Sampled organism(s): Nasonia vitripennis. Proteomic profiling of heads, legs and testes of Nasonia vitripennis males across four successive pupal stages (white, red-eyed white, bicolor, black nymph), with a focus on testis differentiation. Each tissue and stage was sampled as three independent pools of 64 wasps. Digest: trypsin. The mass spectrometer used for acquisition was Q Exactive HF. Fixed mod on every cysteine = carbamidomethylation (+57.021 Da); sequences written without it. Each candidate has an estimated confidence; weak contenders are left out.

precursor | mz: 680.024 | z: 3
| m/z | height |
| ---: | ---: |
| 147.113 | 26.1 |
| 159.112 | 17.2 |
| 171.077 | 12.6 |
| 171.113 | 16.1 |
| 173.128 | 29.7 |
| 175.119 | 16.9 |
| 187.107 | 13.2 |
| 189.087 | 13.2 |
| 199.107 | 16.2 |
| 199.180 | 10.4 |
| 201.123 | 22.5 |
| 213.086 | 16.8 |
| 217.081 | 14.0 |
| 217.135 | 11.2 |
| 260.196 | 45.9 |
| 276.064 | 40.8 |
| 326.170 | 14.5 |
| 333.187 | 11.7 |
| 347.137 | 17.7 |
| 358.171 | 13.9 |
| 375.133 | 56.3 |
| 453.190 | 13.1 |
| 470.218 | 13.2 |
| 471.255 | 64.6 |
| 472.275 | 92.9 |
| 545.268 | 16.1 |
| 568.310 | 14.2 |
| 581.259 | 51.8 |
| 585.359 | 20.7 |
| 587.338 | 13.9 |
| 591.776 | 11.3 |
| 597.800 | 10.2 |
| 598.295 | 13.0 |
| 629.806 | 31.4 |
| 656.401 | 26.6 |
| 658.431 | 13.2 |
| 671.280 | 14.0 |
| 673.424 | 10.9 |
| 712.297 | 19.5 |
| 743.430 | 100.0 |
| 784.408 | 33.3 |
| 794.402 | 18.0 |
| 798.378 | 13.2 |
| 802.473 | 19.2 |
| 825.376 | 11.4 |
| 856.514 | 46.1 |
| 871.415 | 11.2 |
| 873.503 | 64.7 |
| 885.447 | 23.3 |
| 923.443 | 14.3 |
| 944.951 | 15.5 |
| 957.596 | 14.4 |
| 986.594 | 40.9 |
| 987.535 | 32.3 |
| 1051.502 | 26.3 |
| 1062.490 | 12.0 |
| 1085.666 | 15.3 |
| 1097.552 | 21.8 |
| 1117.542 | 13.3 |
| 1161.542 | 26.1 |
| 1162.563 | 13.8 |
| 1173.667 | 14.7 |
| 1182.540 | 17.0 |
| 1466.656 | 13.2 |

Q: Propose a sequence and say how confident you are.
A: NKDLPPEEQMISALPDIK
Conf.: near certain

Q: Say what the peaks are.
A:
- 147.113: y1
- 260.196: y2
- 472.275: y4
- 585.359: y5
- 656.401: y6
- 743.430: y7
- 856.514: y8
- 784.408: y14++
- 358.171: b3
- 471.255: b4
- 568.310: b5
- 333.187: b6++
- 794.402: b7
- 923.443: b8
- 1051.502: b9
- 1182.540: b10
- 591.776: b10++
- 171.077: b3-NH3++
- 173.128: int(IS-CO)
- 201.123: int(IS)
- 213.086: int(PD)
- 326.170: int(DLP)
- 581.259: int(PPEEQ)
- 712.297: int(PPEEQM)

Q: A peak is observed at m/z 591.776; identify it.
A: mz=591.776; ion=b10++; description=the first 10 residues (NKDLPPEEQM), charge 2+

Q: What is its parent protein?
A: protein-serine/threonine phosphatase (A0A7M7Q2C7), residues 518 to 535; it is shared, with other genes numbering 2.

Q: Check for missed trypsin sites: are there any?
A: 1 missed: after K2.

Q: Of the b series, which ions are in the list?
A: b3, b4, b5, b6, b7, b8, b9 and b10.